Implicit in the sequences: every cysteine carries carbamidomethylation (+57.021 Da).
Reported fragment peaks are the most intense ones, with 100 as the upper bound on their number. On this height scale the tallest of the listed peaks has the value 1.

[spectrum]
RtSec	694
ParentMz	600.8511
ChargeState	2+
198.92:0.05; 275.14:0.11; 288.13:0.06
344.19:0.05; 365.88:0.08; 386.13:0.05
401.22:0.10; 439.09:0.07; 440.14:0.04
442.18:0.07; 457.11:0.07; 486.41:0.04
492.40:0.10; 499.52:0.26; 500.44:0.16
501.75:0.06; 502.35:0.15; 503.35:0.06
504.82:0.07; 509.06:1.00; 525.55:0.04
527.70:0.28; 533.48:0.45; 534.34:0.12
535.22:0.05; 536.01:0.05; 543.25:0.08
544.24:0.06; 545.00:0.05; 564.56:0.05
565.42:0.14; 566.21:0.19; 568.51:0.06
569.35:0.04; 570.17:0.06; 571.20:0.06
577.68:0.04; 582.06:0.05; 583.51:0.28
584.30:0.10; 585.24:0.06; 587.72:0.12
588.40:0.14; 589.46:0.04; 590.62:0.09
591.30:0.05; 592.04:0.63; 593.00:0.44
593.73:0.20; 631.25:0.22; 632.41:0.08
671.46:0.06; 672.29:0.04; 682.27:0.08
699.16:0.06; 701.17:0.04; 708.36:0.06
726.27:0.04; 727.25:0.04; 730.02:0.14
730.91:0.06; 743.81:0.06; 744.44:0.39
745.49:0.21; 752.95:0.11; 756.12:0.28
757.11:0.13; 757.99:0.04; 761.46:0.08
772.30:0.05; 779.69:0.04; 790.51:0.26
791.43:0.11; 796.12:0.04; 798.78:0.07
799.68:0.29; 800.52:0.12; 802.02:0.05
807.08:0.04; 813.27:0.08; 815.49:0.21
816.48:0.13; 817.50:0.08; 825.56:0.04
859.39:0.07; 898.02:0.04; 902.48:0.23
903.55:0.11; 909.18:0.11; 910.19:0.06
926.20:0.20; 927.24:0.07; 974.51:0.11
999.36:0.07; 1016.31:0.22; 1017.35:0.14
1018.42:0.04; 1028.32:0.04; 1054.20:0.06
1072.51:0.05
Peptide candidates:
#1 ALNSALENIKK (99%)
Modified residues: none | Theoretical neutral mass: 1199.6874 Da | Error: +0.2 ppm | Explained intensity: 37% | Bond coverage: 9 of 10 | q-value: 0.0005 | Measured neutral mass: 1199.688 Da
Fragment annotation:
y2 275.14
y4 502.35
y5 631.25
y6 744.44
y7 815.49
y8 902.48
y9 1016.31
y9(2+) 509.06
y10(2+) 565.42
b4 386.13
b5 457.11
b6 570.17
b8 813.27
b5-18 439.09
b7-17 682.27
precursor-18(2+) 592.04
y4+i 503.35
y5+i 632.41
y6+i 745.49
y7+i 816.48
y8+i 903.55
y9+i 1017.35

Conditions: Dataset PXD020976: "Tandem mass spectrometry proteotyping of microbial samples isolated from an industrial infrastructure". Proteins were subjected to digestion with trypsin. Spectra were acquired on LTQ Orbitrap. Expect fragment mass errors of up to 0.5 m/z.